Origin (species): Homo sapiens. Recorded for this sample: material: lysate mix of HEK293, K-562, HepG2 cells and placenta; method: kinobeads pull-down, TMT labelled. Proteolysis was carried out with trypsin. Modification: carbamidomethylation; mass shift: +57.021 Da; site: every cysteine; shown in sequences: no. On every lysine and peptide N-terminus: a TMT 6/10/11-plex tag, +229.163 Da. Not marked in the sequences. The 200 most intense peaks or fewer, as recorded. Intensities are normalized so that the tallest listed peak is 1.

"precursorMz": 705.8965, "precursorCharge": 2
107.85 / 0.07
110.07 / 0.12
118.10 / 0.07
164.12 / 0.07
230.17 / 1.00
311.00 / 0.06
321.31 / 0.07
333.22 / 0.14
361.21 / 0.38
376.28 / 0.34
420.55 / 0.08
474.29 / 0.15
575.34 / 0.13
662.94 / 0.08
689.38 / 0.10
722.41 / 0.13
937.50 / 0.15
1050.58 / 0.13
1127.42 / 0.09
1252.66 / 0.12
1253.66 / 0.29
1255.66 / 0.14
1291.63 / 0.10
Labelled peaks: 376.28: y1 | 722.41: y4 | 937.50: y6 | 1050.58: y7 | 361.21: b1 | 474.29: b2 | 575.34: b3 | 689.38: b4 | 333.22: a1 | 230.17: tag ion
Proposed sequence: MLTNSCVK (confidence 99%)
Chemical formula: C54[13C]8H109N13[15N]2O17S2
Theoretical neutral mass: 1409.7776 Da
Intensity explained: 66%
Bonds covered: 5 of 7
Source protein: Breakpoint cluster region protein (BCR, P11274)
Residues: 881-888